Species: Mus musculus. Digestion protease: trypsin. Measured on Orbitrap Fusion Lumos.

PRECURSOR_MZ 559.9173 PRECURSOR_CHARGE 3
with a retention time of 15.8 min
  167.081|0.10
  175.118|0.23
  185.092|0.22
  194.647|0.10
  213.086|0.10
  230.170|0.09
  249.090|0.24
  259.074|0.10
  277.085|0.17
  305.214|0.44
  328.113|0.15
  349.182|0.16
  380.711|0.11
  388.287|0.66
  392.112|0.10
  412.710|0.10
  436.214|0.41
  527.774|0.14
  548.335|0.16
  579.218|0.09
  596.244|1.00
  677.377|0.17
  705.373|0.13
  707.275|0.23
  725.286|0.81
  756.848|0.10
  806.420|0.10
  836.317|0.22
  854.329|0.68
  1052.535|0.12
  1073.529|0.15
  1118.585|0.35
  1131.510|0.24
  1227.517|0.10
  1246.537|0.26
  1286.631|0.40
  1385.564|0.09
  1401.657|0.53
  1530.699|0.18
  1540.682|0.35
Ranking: {"M(ox)EDK(tmtpro)EEC(cam)SSSR": "high, 99%"}
PTMs: oxidation on M1, a TMTpro tag on K4 and carbamidomethylation on C7
Error: -0.3 ppm
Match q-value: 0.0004
Source protein: Protein deacetylase HDAC6 (Hdac6, Q9Z2V5)
Position in protein: 838-848
Protein's organism: Mus musculus
Observed mass: 1676.730 Da
Residues the ladder does not order: none
Annotated peaks: 175.12 y(1); 213.09 b(2)-CH4SO; 249.09 a(2); 259.07 b(2)-H2O; 277.09 b(2); 305.21 intact tag; 328.11 b(3)-CH4SO; 349.18 y(3); 392.11 b(3); 412.71 b(4)²⁺; 436.21 y(4); 548.34 int(DK(tmtpro)); 579.22 y(5)-NH3; 596.24 y(5); 677.38 int(EDK(tmtpro)); 707.28 y(6)-H2O; 725.29 y(6); 756.85 y(10)-H2O²⁺; 806.42 int(EDK(tmtpro)E); 836.32 y(7)-H2O; 854.33 y(7); 1286.63 y(8); 1401.66 y(9); 1530.70 y(10)